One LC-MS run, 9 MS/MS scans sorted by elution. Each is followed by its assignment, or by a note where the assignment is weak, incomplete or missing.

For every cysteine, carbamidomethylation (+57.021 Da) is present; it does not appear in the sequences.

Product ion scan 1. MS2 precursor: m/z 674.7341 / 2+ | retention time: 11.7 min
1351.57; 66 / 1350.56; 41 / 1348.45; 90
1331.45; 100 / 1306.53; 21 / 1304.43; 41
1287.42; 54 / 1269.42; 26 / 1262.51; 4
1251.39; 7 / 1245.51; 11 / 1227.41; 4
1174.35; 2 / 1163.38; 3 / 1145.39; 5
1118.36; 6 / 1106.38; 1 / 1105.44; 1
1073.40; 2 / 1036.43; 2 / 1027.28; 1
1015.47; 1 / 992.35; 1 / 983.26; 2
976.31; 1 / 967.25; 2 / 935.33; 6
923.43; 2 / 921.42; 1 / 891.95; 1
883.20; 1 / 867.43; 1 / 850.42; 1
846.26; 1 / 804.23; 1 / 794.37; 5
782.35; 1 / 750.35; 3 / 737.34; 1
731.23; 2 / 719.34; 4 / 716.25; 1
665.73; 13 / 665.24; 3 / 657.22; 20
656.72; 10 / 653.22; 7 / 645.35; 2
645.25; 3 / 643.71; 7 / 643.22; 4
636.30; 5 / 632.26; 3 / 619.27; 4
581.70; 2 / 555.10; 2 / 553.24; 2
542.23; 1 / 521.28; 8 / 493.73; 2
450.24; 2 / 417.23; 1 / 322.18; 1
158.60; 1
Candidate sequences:
* ADGEEGTDAQFR plus an iron(III) ion in place of three protons (+52.911 Da), site not determined - 0.40
Fragment matches:
1351.57; 66 ? / 1350.56; 41 ? / 1348.45; 90 parent
1331.45; 100 ? / 1306.53; 21 ? / 1304.43; 41 ?
1287.42; 54 ? / 1269.42; 26 ? / 1262.51; 4 ?
1251.39; 7 ? / 1245.51; 11 ? / 1227.41; 4 ?
1174.35; 2 b11 / 1163.38; 3 ? / 1145.39; 5 ?
1118.36; 6 ? / 1106.38; 1 ? / 1105.44; 1 ?
1073.40; 2 ? / 1036.43; 2 ? / 1027.28; 1 b10
1015.47; 1 ? / 992.35; 1 ? / 983.26; 2 ?
976.31; 1 ? / 967.25; 2 ? / 935.33; 6 ?
923.43; 2 y8 / 921.42; 1 ? / 891.95; 1 ?
883.20; 1 ? / 867.43; 1 ? / 850.42; 1 ?
846.26; 1 ? / 804.23; 1 ? / 794.37; 5 y7
782.35; 1 ? / 750.35; 3 ? / 737.34; 1 ?
731.23; 2 ? / 719.34; 4 y6-H2O / 716.25; 1 ?
665.73; 13 parent-H2O++ / 665.24; 3 ? / 657.22; 20 ?
656.72; 10 ? / 653.22; 7 ? / 645.35; 2 ?
645.25; 3 ? / 643.71; 7 ? / 643.22; 4 ?
636.30; 5 y5 / 632.26; 3 ? / 619.27; 4 y5-NH3
581.70; 2 ? / 555.10; 2 b5 / 553.24; 2 ?
542.23; 1 ? / 521.28; 8 y4 / 493.73; 2 ?
450.24; 2 y3 / 417.23; 1 ? / 322.18; 1 y2
158.60; 1 ?

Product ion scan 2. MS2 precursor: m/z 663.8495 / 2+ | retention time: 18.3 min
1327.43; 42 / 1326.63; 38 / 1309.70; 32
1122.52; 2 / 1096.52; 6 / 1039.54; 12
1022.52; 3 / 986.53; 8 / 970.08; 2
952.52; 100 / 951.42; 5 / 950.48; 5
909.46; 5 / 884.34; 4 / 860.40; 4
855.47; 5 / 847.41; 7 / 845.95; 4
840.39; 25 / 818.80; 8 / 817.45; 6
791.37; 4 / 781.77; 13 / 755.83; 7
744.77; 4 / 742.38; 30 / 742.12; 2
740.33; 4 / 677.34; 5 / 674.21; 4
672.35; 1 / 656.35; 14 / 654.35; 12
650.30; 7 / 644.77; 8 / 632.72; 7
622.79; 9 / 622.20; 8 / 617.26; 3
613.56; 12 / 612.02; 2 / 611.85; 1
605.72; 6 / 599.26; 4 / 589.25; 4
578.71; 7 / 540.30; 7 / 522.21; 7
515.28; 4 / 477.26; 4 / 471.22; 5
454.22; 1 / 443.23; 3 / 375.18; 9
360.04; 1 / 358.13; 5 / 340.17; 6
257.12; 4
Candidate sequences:
* SSISPLSPAQPSR - 0.85
Modified residues: none; Calculated monoisotopic mass: 1325.6939 Da; Cleavages seen: 5 of 12; Order taken from the database: S1-I3, P8-R13
Fragment matches:
1327.43; 42 ? / 1326.63; 38 ? / 1309.70; 32 ?
1122.52; 2 ? / 1096.52; 6 ? / 1039.54; 12 y10
1022.52; 3 y10-NH3 / 986.53; 8 ? / 970.08; 2 ?
952.52; 100 y9 / 951.42; 5 ? / 950.48; 5 b10-H2O
909.46; 5 ? / 884.34; 4 ? / 860.40; 4 ?
855.47; 5 y8 / 847.41; 7 ? / 845.95; 4 ?
840.39; 25 ? / 818.80; 8 ? / 817.45; 6 ?
791.37; 4 ? / 781.77; 13 ? / 755.83; 7 ?
744.77; 4 ? / 742.38; 30 y7 / 742.12; 2 ?
740.33; 4 ? / 677.34; 5 ? / 674.21; 4 ?
672.35; 1 b7 / 656.35; 14 ? / 654.35; 12 b7-H2O
650.30; 7 ? / 644.77; 8 ? / 632.72; 7 ?
622.79; 9 ? / 622.20; 8 ? / 617.26; 3 ?
613.56; 12 ? / 612.02; 2 ? / 611.85; 1 ?
605.72; 6 ? / 599.26; 4 ? / 589.25; 4 ?
578.71; 7 ? / 540.30; 7 ? / 522.21; 7 ?
515.28; 4 ? / 477.26; 4 ? / 471.22; 5 ?
454.22; 1 ? / 443.23; 3 ? / 375.18; 9 b4
360.04; 1 ? / 358.13; 5 ? / 340.17; 6 ?
257.12; 4 ?

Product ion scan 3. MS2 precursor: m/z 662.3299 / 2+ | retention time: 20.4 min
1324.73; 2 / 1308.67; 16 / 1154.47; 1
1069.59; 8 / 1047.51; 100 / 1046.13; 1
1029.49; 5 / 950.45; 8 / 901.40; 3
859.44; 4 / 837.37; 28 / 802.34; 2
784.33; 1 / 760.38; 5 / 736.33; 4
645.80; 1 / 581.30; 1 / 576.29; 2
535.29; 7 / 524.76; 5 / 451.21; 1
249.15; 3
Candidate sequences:
* YLPITCNSEVK - 0.99
Modified residues: only the fixed ones; Calculated monoisotopic mass: 1322.6540 Da; Cleavages seen: 4 of 10; Order taken from the database: Y1-L2, C6-K11
Fragment matches:
1324.73; 2 ? / 1308.67; 16 ? / 1154.47; 1 ?
1069.59; 8 ? / 1047.51; 100 y9 / 1046.13; 1 ?
1029.49; 5 y9-H2O / 950.45; 8 y8 / 901.40; 3 ?
859.44; 4 ? / 837.37; 28 y7 / 802.34; 2 ?
784.33; 1 ? / 760.38; 5 ? / 736.33; 4 y6
645.80; 1 ? / 581.30; 1 ? / 576.29; 2 ?
535.29; 7 ? / 524.76; 5 ? / 451.21; 1 ?
249.15; 3 ?

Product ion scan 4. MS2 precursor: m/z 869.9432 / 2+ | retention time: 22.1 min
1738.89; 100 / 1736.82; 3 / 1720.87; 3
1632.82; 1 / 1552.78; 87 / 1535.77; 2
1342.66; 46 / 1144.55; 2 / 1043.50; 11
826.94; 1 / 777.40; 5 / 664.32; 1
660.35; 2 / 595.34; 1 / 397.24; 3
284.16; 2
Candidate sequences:
* SVPLPTTPNPASSNATGK - 0.90
Modified residues: none; Calculated monoisotopic mass: 1737.8897 Da; Cleavages seen: 7 of 17; Order taken from the database: S1-V2, P5-T6, P8-A11, S12-T16, G17-K18
Fragment matches:
1738.89; 100 parent / 1736.82; 3 ? / 1720.87; 3 ?
1632.82; 1 ? / 1552.78; 87 y16 / 1535.77; 2 b16
1342.66; 46 y14 / 1144.55; 2 y12 / 1043.50; 11 y11
826.94; 1 ? / 777.40; 5 ? / 664.32; 1 y7
660.35; 2 ? / 595.34; 1 b6 / 397.24; 3 b4
284.16; 2 b3

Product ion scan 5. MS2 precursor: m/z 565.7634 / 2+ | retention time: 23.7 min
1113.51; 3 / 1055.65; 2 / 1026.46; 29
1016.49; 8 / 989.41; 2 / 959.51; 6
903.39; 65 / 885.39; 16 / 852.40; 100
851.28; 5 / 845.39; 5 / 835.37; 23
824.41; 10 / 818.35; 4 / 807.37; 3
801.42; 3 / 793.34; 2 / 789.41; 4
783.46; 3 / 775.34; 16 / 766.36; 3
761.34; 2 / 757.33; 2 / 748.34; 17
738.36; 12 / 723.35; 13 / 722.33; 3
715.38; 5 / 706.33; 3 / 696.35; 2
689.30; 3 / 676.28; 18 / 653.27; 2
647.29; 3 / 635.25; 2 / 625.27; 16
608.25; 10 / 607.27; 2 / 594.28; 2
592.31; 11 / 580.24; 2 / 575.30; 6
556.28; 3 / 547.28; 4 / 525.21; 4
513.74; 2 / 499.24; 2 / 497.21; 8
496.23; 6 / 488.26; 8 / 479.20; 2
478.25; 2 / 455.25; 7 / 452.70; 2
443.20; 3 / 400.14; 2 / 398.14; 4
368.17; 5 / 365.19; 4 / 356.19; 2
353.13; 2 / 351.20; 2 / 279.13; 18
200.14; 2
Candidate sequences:
* NLQVHMEPY - 0.99
Modified residues: none; Calculated monoisotopic mass: 1129.5226 Da; Cleavages seen: 7 of 8; Order taken from the database: P8-Y9
Fragment matches:
1113.51; 3 ? / 1055.65; 2 ? / 1026.46; 29 ?
1016.49; 8 y8 / 989.41; 2 ? / 959.51; 6 ?
903.39; 65 y7 / 885.39; 16 y7-H2O / 852.40; 100 b7
851.28; 5 ? / 845.39; 5 ? / 835.37; 23 b7-NH3
824.41; 10 ? / 818.35; 4 ? / 807.37; 3 ?
801.42; 3 ? / 793.34; 2 ? / 789.41; 4 ?
783.46; 3 ? / 775.34; 16 y6 / 766.36; 3 ?
761.34; 2 ? / 757.33; 2 y6-H2O / 748.34; 17 ?
738.36; 12 ? / 723.35; 13 b6 / 722.33; 3 ?
715.38; 5 ? / 706.33; 3 b6-NH3 / 696.35; 2 ?
689.30; 3 ? / 676.28; 18 y5 / 653.27; 2 ?
647.29; 3 ? / 635.25; 2 ? / 625.27; 16 ?
608.25; 10 ? / 607.27; 2 ? / 594.28; 2 ?
592.31; 11 b5 / 580.24; 2 ? / 575.30; 6 b5-NH3
556.28; 3 ? / 547.28; 4 ? / 525.21; 4 ?
513.74; 2 ? / 499.24; 2 ? / 497.21; 8 internal-VHME
496.23; 6 internal-QVHM / 488.26; 8 ? / 479.20; 2 ?
478.25; 2 ? / 455.25; 7 b4 / 452.70; 2 ?
443.20; 3 y7-H2O++ / 400.14; 2 ? / 398.14; 4 ?
368.17; 5 internal-VHM / 365.19; 4 internal-QVH / 356.19; 2 b3
353.13; 2 ? / 351.20; 2 ? / 279.13; 18 y2
200.14; 2 a2

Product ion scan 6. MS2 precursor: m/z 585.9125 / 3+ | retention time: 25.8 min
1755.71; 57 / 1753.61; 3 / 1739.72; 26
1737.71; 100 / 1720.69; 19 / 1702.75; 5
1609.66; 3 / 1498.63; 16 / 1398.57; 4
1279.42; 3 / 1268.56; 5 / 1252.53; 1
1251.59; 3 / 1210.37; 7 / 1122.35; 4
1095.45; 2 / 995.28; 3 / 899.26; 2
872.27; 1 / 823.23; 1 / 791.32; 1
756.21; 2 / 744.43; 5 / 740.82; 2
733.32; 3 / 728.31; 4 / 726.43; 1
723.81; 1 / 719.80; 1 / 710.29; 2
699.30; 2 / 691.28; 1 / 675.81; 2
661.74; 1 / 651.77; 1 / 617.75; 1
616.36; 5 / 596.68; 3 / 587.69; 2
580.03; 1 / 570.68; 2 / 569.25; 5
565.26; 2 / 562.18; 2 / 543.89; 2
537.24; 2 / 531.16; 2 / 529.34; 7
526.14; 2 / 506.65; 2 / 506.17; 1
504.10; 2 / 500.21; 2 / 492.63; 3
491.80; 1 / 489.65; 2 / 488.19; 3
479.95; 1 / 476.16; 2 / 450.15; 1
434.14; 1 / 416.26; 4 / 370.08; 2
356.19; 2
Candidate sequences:
* EQTEDELNQSILQR, carrying an iron(III) ion in place of three protons (+52.911 Da) at an undetermined site - 0.40
Fragment matches:
1755.71; 57 ? / 1753.61; 3 ? / 1739.72; 26 ?
1737.71; 100 ? / 1720.69; 19 ? / 1702.75; 5 ?
1609.66; 3 y13-NH3 / 1498.63; 16 y12 / 1398.57; 4 ?
1279.42; 3 ? / 1268.56; 5 y10 / 1252.53; 1 ?
1251.59; 3 ? / 1210.37; 7 b10-NH3 / 1122.35; 4 b9-H2O
1095.45; 2 ? / 995.28; 3 b8-NH3 / 899.26; 2 ?
872.27; 1 ? / 823.23; 1 ? / 791.32; 1 ?
756.21; 2 ? / 744.43; 5 y6 / 740.82; 2 y12-H2O++
733.32; 3 ? / 728.31; 4 ? / 726.43; 1 y6-H2O
723.81; 1 ? / 719.80; 1 ? / 710.29; 2 ?
699.30; 2 y11++ / 691.28; 1 ? / 675.81; 2 ?
661.74; 1 ? / 651.77; 1 ? / 617.75; 1 ?
616.36; 5 y5 / 596.68; 3 ? / 587.69; 2 ?
580.03; 1 ? / 570.68; 2 ? / 569.25; 5 ?
565.26; 2 ? / 562.18; 2 ? / 543.89; 2 ?
537.24; 2 ? / 531.16; 2 ? / 529.34; 7 y4
526.14; 2 ? / 506.65; 2 ? / 506.17; 1 ?
504.10; 2 ? / 500.21; 2 ? / 492.63; 3 ?
491.80; 1 ? / 489.65; 2 ? / 488.19; 3 b4
479.95; 1 ? / 476.16; 2 ? / 450.15; 1 ?
434.14; 1 ? / 416.26; 4 y3 / 370.08; 2 ?
356.19; 2 ?

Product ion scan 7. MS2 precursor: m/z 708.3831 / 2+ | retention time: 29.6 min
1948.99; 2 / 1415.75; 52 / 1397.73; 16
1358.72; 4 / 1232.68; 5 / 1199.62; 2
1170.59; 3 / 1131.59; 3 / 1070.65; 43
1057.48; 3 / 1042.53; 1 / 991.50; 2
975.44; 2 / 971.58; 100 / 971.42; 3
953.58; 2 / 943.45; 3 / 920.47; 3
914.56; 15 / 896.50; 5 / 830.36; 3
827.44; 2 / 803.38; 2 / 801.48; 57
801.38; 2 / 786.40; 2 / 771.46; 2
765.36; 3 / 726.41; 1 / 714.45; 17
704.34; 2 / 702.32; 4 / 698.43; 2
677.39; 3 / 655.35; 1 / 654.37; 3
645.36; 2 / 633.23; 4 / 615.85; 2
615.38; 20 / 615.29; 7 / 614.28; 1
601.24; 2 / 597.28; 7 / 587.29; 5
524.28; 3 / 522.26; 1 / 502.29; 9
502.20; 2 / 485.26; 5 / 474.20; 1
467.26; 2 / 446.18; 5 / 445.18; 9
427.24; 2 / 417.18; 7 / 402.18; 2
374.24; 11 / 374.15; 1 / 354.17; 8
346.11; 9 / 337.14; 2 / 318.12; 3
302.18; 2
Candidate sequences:
* GAGCVGLSVIQGAVK - 0.99
Modified residues: only the fixed ones; Calculated monoisotopic mass: 1414.7602 Da; Cleavages seen: 11 of 14; Order taken from the database: A2-G3, G12-A13, V14-K15
Fragment matches:
1948.99; 2 ? / 1415.75; 52 parent / 1397.73; 16 ?
1358.72; 4 y14 / 1232.68; 5 ? / 1199.62; 2 ?
1170.59; 3 b13 / 1131.59; 3 ? / 1070.65; 43 y11
1057.48; 3 ? / 1042.53; 1 b11 / 991.50; 2 ?
975.44; 2 ? / 971.58; 100 y10 / 971.42; 3 ?
953.58; 2 y10-H2O / 943.45; 3 ? / 920.47; 3 ?
914.56; 15 y9 / 896.50; 5 ? / 830.36; 3 ?
827.44; 2 ? / 803.38; 2 ? / 801.48; 57 y8
801.38; 2 b9 / 786.40; 2 ? / 771.46; 2 ?
765.36; 3 ? / 726.41; 1 ? / 714.45; 17 y7
704.34; 2 ? / 702.32; 4 b8 / 698.43; 2 ?
677.39; 3 ? / 655.35; 1 ? / 654.37; 3 ?
645.36; 2 ? / 633.23; 4 ? / 615.85; 2 y12++
615.38; 20 y6 / 615.29; 7 b7 / 614.28; 1 ?
601.24; 2 ? / 597.28; 7 b7-H2O / 587.29; 5 a7
524.28; 3 ? / 522.26; 1 ? / 502.29; 9 y5
502.20; 2 b6 / 485.26; 5 y5-NH3 / 474.20; 1 ?
467.26; 2 ? / 446.18; 5 ? / 445.18; 9 b5
427.24; 2 ? / 417.18; 7 a5 / 402.18; 2 ?
374.24; 11 y4 / 374.15; 1 internal-GCVG / 354.17; 8 ?
346.11; 9 b4 / 337.14; 2 ? / 318.12; 3 a4
302.18; 2 ?

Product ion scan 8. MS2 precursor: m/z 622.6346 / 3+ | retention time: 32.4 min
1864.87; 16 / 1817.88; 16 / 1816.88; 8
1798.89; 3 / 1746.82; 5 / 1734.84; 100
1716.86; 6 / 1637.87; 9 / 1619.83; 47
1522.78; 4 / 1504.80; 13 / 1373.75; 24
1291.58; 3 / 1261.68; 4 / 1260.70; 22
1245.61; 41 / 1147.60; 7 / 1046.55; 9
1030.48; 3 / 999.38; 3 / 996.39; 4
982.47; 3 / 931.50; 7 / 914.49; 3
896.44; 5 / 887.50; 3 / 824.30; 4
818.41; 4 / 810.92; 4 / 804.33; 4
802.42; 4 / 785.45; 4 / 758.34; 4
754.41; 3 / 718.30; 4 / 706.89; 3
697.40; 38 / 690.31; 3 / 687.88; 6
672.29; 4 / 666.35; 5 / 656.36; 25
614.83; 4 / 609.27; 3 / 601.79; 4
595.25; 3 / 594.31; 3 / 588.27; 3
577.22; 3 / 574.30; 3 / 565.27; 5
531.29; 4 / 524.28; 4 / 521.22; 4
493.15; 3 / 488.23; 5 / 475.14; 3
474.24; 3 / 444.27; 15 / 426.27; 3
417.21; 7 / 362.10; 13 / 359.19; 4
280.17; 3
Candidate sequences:
* MDDMIITDFKPDPTVK - 0.99
Modified residues: none; Calculated monoisotopic mass: 1864.8951 Da; Cleavages seen: 10 of 15; Order taken from the database: F9-K10, P11-D12, P13-K16
Fragment matches:
1864.87; 16 ? / 1817.88; 16 ? / 1816.88; 8 ?
1798.89; 3 ? / 1746.82; 5 ? / 1734.84; 100 y15
1716.86; 6 y15-H2O / 1637.87; 9 ? / 1619.83; 47 y14
1522.78; 4 ? / 1504.80; 13 y13 / 1373.75; 24 y12
1291.58; 3 ? / 1261.68; 4 ? / 1260.70; 22 y11
1245.61; 41 ? / 1147.60; 7 y10 / 1046.55; 9 y9
1030.48; 3 ? / 999.38; 3 ? / 996.39; 4 ?
982.47; 3 ? / 931.50; 7 y8 / 914.49; 3 y8-NH3
896.44; 5 ? / 887.50; 3 ? / 824.30; 4 ?
818.41; 4 ? / 810.92; 4 ? / 804.33; 4 ?
802.42; 4 ? / 785.45; 4 ? / 758.34; 4 ?
754.41; 3 ? / 718.30; 4 ? / 706.89; 3 ?
697.40; 38 ? / 690.31; 3 ? / 687.88; 6 ?
672.29; 4 ? / 666.35; 5 ? / 656.36; 25 y6
614.83; 4 ? / 609.27; 3 ? / 601.79; 4 ?
595.25; 3 ? / 594.31; 3 ? / 588.27; 3 ?
577.22; 3 ? / 574.30; 3 y10++ / 565.27; 5 ?
531.29; 4 ? / 524.28; 4 ? / 521.22; 4 ?
493.15; 3 ? / 488.23; 5 ? / 475.14; 3 b4-H2O
474.24; 3 ? / 444.27; 15 y4 / 426.27; 3 y4-H2O
417.21; 7 ? / 362.10; 13 b3 / 359.19; 4 ?
280.17; 3 ?

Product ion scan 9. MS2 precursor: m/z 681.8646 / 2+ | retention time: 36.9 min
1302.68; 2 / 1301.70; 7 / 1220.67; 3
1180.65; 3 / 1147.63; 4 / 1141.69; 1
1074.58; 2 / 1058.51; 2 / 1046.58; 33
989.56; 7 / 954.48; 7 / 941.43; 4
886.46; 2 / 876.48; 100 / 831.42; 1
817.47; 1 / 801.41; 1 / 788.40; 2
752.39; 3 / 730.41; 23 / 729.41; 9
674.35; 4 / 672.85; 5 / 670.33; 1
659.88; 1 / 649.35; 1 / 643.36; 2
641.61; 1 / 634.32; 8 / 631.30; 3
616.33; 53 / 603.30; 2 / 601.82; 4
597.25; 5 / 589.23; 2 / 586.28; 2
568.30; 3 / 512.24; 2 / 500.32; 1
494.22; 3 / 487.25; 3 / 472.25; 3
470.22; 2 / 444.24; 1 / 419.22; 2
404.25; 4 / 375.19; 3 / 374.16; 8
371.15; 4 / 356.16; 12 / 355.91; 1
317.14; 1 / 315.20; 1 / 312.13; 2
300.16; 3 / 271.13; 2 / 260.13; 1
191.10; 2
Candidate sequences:
* (+43.01)-TATGIFLPDSAVK - 0.85
Modified residues: carbamylation on the N-terminus; Calculated monoisotopic mass: 1361.7191 Da; Cleavages seen: 7 of 12; Order taken from the database: T1-A2, P8-D9, S10-K13
Fragment matches:
1302.68; 2 ? / 1301.70; 7 ? / 1220.67; 3 ?
1180.65; 3 ? / 1147.63; 4 y11 / 1141.69; 1 ?
1074.58; 2 ? / 1058.51; 2 ? / 1046.58; 33 y10
989.56; 7 y9 / 954.48; 7 ? / 941.43; 4 ?
886.46; 2 ? / 876.48; 100 y8 / 831.42; 1 ?
817.47; 1 ? / 801.41; 1 ? / 788.40; 2 ?
752.39; 3 ? / 730.41; 23 ? / 729.41; 9 y7
674.35; 4 ? / 672.85; 5 parent-H2O++ / 670.33; 1 ?
659.88; 1 ? / 649.35; 1 ? / 643.36; 2 ?
641.61; 1 ? / 634.32; 8 b6 / 631.30; 3 ?
616.33; 53 y6 / 603.30; 2 ? / 601.82; 4 ?
597.25; 5 ? / 589.23; 2 ? / 586.28; 2 ?
568.30; 3 ? / 512.24; 2 ? / 500.32; 1 ?
494.22; 3 ? / 487.25; 3 b5 / 472.25; 3 ?
470.22; 2 internal-PDSAV / 444.24; 1 ? / 419.22; 2 internal-TGIF
404.25; 4 y4 / 375.19; 3 ? / 374.16; 8 b4
371.15; 4 ? / 356.16; 12 ? / 355.91; 1 ?
317.14; 1 b3 / 315.20; 1 ? / 312.13; 2 ?
300.16; 3 ? / 271.13; 2 ? / 260.13; 1 ?
191.10; 2 ?

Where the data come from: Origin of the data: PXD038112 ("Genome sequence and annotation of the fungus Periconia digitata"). The material is from Periconia digitata. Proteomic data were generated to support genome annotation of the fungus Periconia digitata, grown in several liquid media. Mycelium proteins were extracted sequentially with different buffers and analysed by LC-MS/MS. Recorded for this sample: strain: Y3 (CNCM I-4278); material: mycelium. The peptides result from digestion with trypsin. Instrument = timsTOF Pro.